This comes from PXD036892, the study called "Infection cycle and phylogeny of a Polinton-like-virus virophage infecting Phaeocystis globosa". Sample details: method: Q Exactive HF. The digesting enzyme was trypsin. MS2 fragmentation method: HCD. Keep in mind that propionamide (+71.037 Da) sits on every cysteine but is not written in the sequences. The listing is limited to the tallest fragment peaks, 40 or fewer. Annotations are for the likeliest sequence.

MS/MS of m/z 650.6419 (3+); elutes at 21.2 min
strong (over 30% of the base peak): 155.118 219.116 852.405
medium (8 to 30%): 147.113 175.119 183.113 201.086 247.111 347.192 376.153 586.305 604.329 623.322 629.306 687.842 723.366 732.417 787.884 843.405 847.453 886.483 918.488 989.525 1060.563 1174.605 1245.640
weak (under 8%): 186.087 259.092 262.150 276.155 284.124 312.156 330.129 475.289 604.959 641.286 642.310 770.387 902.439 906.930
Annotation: y1 (147.11), y2 (276.16), y3 (347.19), y4 (475.29), y5 (604.33), y6 (732.42), y7 (847.45), y8 (918.49), y9 (989.53), y10 (1060.56), y11 (1174.61), y12 (1245.64), y12^2 (623.32), y13^2 (687.84), y14^2 (723.37), y15^2 (787.88), y16^2 (852.41), b2 (247.11), b3 (376.15), y16-H2O^2 (843.41), b2-CH4SO (183.11), b3-CH4SO (312.16), a2 (219.12), prec-CH4SO^3 (629.31), int. AN (186.09), int. EA (201.09), int. EE (259.09), int. EEA (330.13)
Matches: {"M[Oxidation]VEEAEANAAADKEKAEK": "secure"}
Elemental formula: C79H132N22O33S | Precursor neutral mass: 1948.904 Da | Order taken from the database: M1-V2